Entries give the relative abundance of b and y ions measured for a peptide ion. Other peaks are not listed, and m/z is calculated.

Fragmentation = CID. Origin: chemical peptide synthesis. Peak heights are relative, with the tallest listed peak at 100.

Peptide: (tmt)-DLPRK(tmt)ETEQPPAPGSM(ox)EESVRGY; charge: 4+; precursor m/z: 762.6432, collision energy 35
345.197 : 4 [b1]
395.204 : 2 [y3]
399.917 : 1 [b6^3]
476.613 : 7 [b8^3]
494.272 : 2 [y4]
519.300 : 12 [b9^3]
537.232 : 2 [y9^2]
551.651 : 27 [b10^3]
581.304 : 8 [y5]
584.002 : 20 [b11^3]
599.371 : 9 [b6^2]
607.681 : 83 [b12^3]
614.269 : 35 [y11^2]
640.031 : 6 [b13^3]
649.788 : 1 [y12^2]
659.039 : 10 [b14^3]
688.049 : 11 [b15^3]
698.314 : 1 [y13^2]
710.347 : 11 [y6]
711.435 : 3 [b4]
714.417 : 11 [b8^2]
737.061 : 3 [b16^3]
746.840 : 50 [y14^2]
778.446 : 20 [b9^2]
780.075 : 12 [b17^3]
823.089 : 5 [b18^3]
826.972 : 3 [b10^2]
839.389 : 8 [y7]
852.100 : 2 [b19^3]
875.499 : 3 [b11^2]
901.792 : 5 [y22^3]
911.017 : 100 [b12^2]
937.157 : 2 [b21^3]
986.425 : 3 [y8]
988.054 : 4 [b14^2]
1031.570 : 3 [b15^2]
1073.457 : 3 [y9]
1130.478 : 4 [y10]
1227.531 : 13 [y11]
1298.568 : 2 [y12]
1395.621 : 1 [y13]

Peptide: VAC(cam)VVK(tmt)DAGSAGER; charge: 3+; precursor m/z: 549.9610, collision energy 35
171.113 : 2 [b2]
175.119 : 4 [y1]
260.130 : 2 [y5^2]
288.640 : 2 [y6^2]
304.162 : 2 [y2]
331.143 : 17 [b3]
361.183 : 11 [y3]
430.212 : 18 [b4]
432.220 : 12 [y4]
443.773 : 23 [b6^2]
501.286 : 30 [b7^2]
519.252 : 31 [y5]
529.280 : 87 [b5]
536.805 : 100 [b8^2]
560.301 : 56 [y9^2]
565.315 : 8 [b9^2]
576.274 : 100 [y6]
608.831 : 11 [b10^2]
609.836 : 80 [y10^2]
644.350 : 8 [b11^2]
647.311 : 22 [y7]
659.370 : 48 [y11^2]
672.861 : 4 [b12^2]
737.382 : 10 [b13^2]
739.385 : 42 [y12^2]
762.338 : 31 [y8]
774.904 : 8 [y13^2]
886.538 : 2 [b6]

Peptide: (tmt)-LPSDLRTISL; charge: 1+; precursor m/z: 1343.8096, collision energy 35
527.339 : 2 [b3]
589.367 : 10 [y5]
642.366 : 10 [b4]
702.451 : 100 [y6]
755.450 : 2 [b5]
817.478 : 2 [y7]
911.551 : 6 [b6]
1001.563 : 8 [y9]
1012.599 : 3 [b7]
1125.683 : 4 [b8]
1212.715 : 9 [b9]

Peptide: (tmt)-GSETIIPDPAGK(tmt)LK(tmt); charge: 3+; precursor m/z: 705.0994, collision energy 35
376.276 : 4 [y1]
423.812 : 1 [y3^2]
452.323 : 7 [y4^2]
487.842 : 2 [y5^2]
489.360 : 3 [y2]
503.266 : 3 [b3]
536.368 : 100 [y6^2]
604.314 : 6 [b4]
642.408 : 11 [y8^2]
717.398 : 13 [b5]
755.492 : 1 [y10^2]
806.016 : 3 [y11^2]
812.969 : 3 [b12^2]
830.482 : 23 [b6]
869.511 : 3 [b13^2]
903.639 : 2 [y4]
914.053 : 4 [y13^2]
1042.562 : 80 [b8]
1071.729 : 3 [y6]
1283.809 : 3 [y8]

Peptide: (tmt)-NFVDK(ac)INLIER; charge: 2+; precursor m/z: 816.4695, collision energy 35
304.162 : 1 [y2]
344.213 : 12 [b1]
417.246 : 3 [y3]
438.245 : 5 [b5^2]
464.285 : 2 [y7^2]
491.282 : 16 [b2]
494.787 : 4 [b6^2]
530.330 : 4 [y4]
590.350 : 17 [b3]
608.350 : 17 [b8^2]
644.373 : 10 [y5]
644.867 : 2 [y10^2]
705.377 : 92 [b4]
757.457 : 7 [y6]
875.482 : 23 [b5]
927.562 : 100 [y7]
988.567 : 14 [b6]
1042.589 : 22 [y8]
1102.609 : 10 [b7]
1141.658 : 17 [y9]
1215.693 : 10 [b8]
1288.726 : 16 [y10]
1328.778 : 7 [b9]
1457.820 : 12 [b10]